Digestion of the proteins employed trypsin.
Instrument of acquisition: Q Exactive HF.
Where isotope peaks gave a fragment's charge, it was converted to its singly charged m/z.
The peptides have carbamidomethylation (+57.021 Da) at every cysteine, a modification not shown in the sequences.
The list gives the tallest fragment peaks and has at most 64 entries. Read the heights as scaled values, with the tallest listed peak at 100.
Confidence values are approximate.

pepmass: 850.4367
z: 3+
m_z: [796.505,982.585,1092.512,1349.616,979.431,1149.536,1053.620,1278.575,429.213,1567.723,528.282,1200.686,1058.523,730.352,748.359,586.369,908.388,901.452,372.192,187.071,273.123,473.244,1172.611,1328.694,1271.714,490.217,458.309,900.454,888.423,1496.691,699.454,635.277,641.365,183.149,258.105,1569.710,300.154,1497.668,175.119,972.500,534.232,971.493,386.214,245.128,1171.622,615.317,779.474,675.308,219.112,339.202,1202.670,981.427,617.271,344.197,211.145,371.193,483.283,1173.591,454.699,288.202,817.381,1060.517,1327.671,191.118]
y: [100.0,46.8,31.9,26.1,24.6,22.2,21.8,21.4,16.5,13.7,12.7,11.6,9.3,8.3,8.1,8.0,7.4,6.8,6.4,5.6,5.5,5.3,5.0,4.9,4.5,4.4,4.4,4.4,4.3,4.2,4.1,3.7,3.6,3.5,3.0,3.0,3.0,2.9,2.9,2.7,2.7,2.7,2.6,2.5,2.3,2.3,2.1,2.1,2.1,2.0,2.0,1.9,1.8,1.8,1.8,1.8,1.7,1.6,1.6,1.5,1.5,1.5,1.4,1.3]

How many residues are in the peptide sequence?
Peptide length = 23 residues.

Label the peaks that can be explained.
y1 +R: 175.12
y2 +I: 288.20
y4 +GL: 458.31
y5 +Q: 586.37
y6 +I: 699.45
y7 +P: 796.51
y8 +W: 982.59
y9 +A: 1053.62
y10 +F: 1200.69
y11 +A: 1271.71
b5: 534.23
b6 +T: 635.28
b7 +I: 748.36
b8 +C: 908.39
b8++: 454.70
b9 +A: 979.43
b9++: 490.22
b10 +L: 1092.51
b11 +G: 1149.54
b12 +E: 1278.58
b13 +A: 1349.62
b13++: 675.31
b14 +F: 1496.69
b15 +A: 1567.72
y7-NH3: 779.47
y8-NH3++: 483.28
b6-H2O: 617.27
b7-H2O: 730.35
PI-CO internal: 183.15
EG internal: 187.07
AF-CO internal: 191.12
PI internal: 211.15
AF internal: 219.11
LGE internal: 300.15
PIQ internal: 339.20
ALGE internal: 371.19

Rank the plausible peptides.
[-17.0265]-QVEGHTICALGEAFAWPIQGLIR (confidence 99%)

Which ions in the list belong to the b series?
b5, b6, b7, b8, b9, b10, b11, b12, b13, b14 and b15.